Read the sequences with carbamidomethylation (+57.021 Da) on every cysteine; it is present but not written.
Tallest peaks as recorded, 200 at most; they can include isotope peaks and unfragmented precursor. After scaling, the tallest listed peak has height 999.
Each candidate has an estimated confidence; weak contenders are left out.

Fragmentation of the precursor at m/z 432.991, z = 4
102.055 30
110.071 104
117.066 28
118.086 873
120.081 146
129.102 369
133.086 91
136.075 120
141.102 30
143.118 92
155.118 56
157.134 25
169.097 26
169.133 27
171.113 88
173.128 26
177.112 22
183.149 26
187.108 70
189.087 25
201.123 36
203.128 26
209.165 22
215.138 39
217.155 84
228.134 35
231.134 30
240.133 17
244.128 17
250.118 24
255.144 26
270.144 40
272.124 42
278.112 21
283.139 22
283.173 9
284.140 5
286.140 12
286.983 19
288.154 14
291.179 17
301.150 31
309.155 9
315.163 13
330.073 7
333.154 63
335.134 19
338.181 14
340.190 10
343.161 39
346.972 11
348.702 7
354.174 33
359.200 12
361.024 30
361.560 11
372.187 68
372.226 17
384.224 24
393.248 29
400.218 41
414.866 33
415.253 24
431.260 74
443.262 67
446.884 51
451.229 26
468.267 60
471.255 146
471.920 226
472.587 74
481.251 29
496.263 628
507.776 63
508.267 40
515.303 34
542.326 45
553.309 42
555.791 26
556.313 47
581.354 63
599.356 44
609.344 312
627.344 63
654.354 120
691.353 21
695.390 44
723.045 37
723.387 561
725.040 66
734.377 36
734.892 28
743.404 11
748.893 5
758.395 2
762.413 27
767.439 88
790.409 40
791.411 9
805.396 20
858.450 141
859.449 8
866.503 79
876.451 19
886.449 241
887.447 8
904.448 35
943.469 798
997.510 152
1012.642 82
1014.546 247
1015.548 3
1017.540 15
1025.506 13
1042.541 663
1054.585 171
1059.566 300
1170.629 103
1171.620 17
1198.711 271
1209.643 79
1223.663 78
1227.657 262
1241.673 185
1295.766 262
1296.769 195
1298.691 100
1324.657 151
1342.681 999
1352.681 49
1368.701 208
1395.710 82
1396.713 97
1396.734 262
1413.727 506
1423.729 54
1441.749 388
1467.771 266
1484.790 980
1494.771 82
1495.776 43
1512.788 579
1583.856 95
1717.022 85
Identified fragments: y1 +V 118.086, y2 +V 217.155, b3 +TRT 359.200, b4 +H 496.263, b5 +I 609.344, b6 +N 723.387, b7 +Y 886.449, b8 +G 943.469, b8³⁺ 315.163, b9 +V 1042.541, b10 +K 1170.629, b11 +G 1227.657, b12 +D 1342.681, b13 +V 1441.749, b13³⁺ 481.251, b14 +A 1512.788, b9-NH3 1025.506, b11-H2O 1209.643, b13-H2O 1423.729, b14-H2O 1494.771, a4 468.267, a5 581.354, a6 695.390, a7 858.450, a9 1014.546, a14 1484.790, int VA-CO 143.118, int VA 171.113, int IN 228.134, int NY-CO 250.118, int GDV 272.124, int NY 278.112, int DVA 286.140, int KGD 301.150, int NYG 335.134, int GDVA 343.161, int VKGD 400.218, H immonium 110.071, Y immonium 136.075, a7 iso1 859.449, b7 iso1 887.447, a9 iso1 1015.548, b14-H2O iso1 1495.776
Likeliest peptide: TRTHINYGVKGDVAVV, probability 0.99
Elemental formula: C76H125N23O23; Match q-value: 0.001

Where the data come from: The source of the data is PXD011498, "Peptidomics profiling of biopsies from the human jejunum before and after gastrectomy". The specimen is from Homo sapiens. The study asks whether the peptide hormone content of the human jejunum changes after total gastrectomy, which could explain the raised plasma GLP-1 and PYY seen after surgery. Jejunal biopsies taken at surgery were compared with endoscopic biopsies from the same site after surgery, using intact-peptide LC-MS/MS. Conditions of this sample: material: jejunum biopsy tissue; extract: peptides, guanidine HCl homogenate, acetonitrile precipitation, HLB solid phase extraction, reduced and alkylated. The peptides were measured without protease digestion. Which instrument? Q Exactive.